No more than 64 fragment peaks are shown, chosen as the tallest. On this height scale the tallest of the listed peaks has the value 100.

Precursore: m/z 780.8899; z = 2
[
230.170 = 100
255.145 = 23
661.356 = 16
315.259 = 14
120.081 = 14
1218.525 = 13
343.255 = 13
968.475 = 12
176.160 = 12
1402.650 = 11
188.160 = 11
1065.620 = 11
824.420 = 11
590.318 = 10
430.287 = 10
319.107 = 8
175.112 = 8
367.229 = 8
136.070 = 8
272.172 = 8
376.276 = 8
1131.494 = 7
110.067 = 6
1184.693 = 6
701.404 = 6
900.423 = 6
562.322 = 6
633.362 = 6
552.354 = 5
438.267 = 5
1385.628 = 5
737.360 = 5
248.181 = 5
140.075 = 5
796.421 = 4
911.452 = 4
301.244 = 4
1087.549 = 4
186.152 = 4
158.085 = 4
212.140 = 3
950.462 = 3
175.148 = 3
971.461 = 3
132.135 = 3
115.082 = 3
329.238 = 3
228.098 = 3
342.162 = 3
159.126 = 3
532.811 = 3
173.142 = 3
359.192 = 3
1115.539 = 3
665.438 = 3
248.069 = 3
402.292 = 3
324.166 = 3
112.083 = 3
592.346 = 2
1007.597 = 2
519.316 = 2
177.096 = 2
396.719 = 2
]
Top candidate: (tmt)-LSC(cam)AYSGFSSPR
Posterior probability: 99%
Close rivals: -
Formula: C65[13C]4H106N17[15N]O21S | Monoisotopic mass: 1559.7605 Da | Bond coverage: 9 of 11 | Organism: Homo sapiens
Fragment annotation: intact tag at 230.170; y2-NH3 at 255.145; b4 at 661.356; a1 at 315.259; F immonium at 120.081; y11 at 1218.525; b1 at 343.255; b7 at 968.475; b5 at 824.420; b3 at 590.318; b2 at 430.287; SC(cam)A internal at 319.107; y2 at 272.172; y10 at 1131.494; y8 at 900.423; a3 at 562.322; a4 at 633.362; y7 at 737.360; a5 at 796.421; b6 at 911.452; a8 at 1087.549; b7-H2O at 950.462; y9 at 971.461; b8 at 1115.539; a2 at 402.292

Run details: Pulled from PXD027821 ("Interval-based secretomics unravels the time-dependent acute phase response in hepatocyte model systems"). Sample species: Homo sapiens. The sample: material: secretome (cell culture supernatant). Enzyme: trypsin. Spectra were acquired on Q Exactive.